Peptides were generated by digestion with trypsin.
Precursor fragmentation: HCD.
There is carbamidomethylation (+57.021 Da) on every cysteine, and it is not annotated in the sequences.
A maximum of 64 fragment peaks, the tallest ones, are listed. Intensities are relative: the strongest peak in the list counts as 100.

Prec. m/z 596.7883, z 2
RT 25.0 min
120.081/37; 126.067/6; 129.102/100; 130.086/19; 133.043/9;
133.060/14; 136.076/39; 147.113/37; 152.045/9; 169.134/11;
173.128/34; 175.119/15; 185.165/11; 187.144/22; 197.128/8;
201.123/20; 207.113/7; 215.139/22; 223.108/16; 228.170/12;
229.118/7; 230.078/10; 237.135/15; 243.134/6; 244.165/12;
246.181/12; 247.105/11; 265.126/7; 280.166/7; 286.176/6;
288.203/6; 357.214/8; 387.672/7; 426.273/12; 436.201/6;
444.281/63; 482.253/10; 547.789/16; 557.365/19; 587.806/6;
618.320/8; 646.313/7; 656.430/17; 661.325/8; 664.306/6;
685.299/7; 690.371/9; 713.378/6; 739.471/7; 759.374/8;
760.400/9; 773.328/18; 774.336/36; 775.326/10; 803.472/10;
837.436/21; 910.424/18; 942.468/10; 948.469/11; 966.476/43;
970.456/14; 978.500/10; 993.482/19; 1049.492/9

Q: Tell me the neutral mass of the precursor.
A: In daltons, 1191.562, from (m/z − 1.00728) × 2.

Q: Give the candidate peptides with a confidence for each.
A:
  GGDCM[Oxidation]VLPTVK [99%]

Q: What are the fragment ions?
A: 129.102 = y1-H2O, 130.086 = y1-NH3, 133.043 = imm C(cam), 147.113 = y1, 228.170 = y2-H2O, 230.078 = b3, 246.181 = y2, 426.273 = y4-H2O, 444.281 = y4, 482.253 = y8++, 557.365 = y5, 656.430 = y6, 685.299 = b7-CH4SO, 739.471 = y7-CH4SO, 803.472 = y7

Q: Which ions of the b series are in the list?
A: b3.

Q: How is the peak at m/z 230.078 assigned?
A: m/z 230.078 is due to b3, that is, the first 3 residues (GGD), charge 1+.